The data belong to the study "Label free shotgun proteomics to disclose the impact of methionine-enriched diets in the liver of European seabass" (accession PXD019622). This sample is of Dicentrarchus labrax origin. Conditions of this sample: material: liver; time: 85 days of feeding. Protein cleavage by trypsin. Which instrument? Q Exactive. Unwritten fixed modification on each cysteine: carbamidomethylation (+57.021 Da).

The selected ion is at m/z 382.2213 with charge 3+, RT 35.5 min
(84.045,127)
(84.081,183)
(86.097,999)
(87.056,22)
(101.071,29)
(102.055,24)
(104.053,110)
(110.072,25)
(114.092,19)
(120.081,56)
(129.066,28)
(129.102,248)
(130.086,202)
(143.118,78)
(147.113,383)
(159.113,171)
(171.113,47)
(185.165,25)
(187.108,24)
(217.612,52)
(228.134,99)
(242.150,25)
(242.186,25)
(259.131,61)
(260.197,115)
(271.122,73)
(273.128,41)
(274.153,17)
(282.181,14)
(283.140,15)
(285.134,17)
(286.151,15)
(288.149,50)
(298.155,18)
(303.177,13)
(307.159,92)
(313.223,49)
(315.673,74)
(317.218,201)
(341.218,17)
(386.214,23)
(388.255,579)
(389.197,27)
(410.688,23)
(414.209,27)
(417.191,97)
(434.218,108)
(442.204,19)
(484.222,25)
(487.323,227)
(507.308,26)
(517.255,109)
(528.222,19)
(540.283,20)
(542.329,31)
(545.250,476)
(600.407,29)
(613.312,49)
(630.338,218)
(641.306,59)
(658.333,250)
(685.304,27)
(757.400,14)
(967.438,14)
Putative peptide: MREQLVAGLK, almost certain, 99%
Formula: C49H89N15O14S | Precursor mass error: -1.2 ppm | Explained intensity: 85% | Species: Dicentrarchus labrax | Observed mass: 1143.642 Da
Annotated peaks:
147.113: y1
260.197: y2
317.218: y3
159.113: y3++
388.255: y4
487.323: y5
600.407: y6
507.308: y9++
288.149: b2
417.191: b3
545.250: b4
273.128: b4++
658.333: b5
757.400: b6
129.102: y1-H2O
130.086: y1-NH3
242.186: y2-H2O
271.122: b2-NH3
528.222: b4-NH3
641.306: b5-NH3
389.197: a3
517.255: a4
630.338: a5
129.066: internal-AG
143.118: internal-VA-CO
171.113: internal-VA
228.134: internal-VAG
242.150: internal-QL
286.151: internal-RE
341.218: internal-QLV
414.209: internal-REQ
84.045: imm E-H2O
84.081: imm K-NH3
86.097: imm L/I
101.071: imm Q
102.055: imm E
104.053: imm M